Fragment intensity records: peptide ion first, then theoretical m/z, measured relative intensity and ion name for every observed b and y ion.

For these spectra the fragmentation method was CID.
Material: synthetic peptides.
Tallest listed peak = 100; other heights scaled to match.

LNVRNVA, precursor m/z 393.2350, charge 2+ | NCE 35
```
189.12=2 <y2>
228.13=29 <b2>
299.18=2 <b5 2+>
327.20=9 <b3>
336.69=5 <y6 2+>
348.71=100 <b6 2+>
459.27=21 <y4>
483.30=4 <b4>
558.34=48 <y5>
597.35=5 <b5>
672.38=10 <y6>
696.42=11 <b6>
```

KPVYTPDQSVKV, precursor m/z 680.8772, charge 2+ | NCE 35
```
226.15=6 <b2>
246.18=19 <y2>
325.22=7 <b3>
345.25=4 <y3>
432.28=4 <y4>
488.29=19 <b4>
508.76=4 <b9 2+>
558.29=3 <b10 2+>
560.34=38 <y5>
589.33=23 <b5>
616.83=53 <y11 2+>
622.34=11 <b11 2+>
772.42=34 <y7>
801.41=50 <b7>
873.47=28 <y8>
929.47=7 <b8>
1016.50=10 <b9>
1036.53=47 <y9>
1115.57=100 <b10>
1135.60=25 <y10>
1232.65=23 <y11>
```

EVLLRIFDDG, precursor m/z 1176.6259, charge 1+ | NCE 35
```
611.39=4 <b5>
724.47=3 <b6>
871.54=4 <b7>
986.57=100 <b8>
1047.58=8 <y9>
1101.59=94 <b9>
```

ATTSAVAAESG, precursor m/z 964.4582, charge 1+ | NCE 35
```
432.21=3 <b5>
434.19=2 <y5>
531.28=12 <b6>
533.26=5 <y6>
602.31=18 <b7>
604.29=3 <y7>
673.35=28 <b8>
691.33=2 <y8>
792.37=4 <y9>
802.39=86 <b9>
889.43=100 <b10>
```

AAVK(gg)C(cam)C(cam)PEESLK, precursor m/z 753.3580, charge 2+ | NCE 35
```
242.15=1 <b3>
260.20=2 <y2>
347.23=9 <y3>
402.68=7 <b6 2+>
476.27=9 <y4>
484.29=18 <b4>
605.31=3 <y5>
623.76=4 <b10 2+>
632.79=100 <y9 2+>
644.32=13 <b5>
682.32=92 <y10 2+>
702.37=35 <y6>
717.84=7 <y11 2+>
804.35=14 <b6>
862.40=34 <y7>
1022.43=78 <y8>
1030.44=5 <b8>
1159.49=10 <b9>
1246.52=4 <b10>
1264.57=10 <y9>
1359.60=8 <b11>
1363.63=1 <y10>
```

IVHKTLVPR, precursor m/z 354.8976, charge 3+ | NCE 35
```
175.12=1 <y1>
186.12=2 <y3 2+>
213.16=9 <b2>
239.66=2 <b4 2+>
272.17=15 <y2>
290.18=2 <b5 2+>
293.19=1 <y5 2+>
346.73=2 <b6 2+>
357.24=1 <y6 2+>
371.24=7 <y3>
396.26=12 <b7 2+>
425.77=100 <y7 2+>
475.30=32 <y8 2+>
478.31=7 <b4>
484.32=6 <y4>
579.36=1 <b5>
585.37=6 <y5>
713.47=2 <y6>
```

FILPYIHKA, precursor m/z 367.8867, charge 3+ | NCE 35
```
234.65=4 <y4 2+>
261.16=13 <b2>
355.21=3 <y3>
421.25=100 <y7 2+>
468.29=2 <y4>
477.79=7 <y8 2+>
631.36=2 <y5>
634.36=1 <b5>
728.41=1 <y6>
```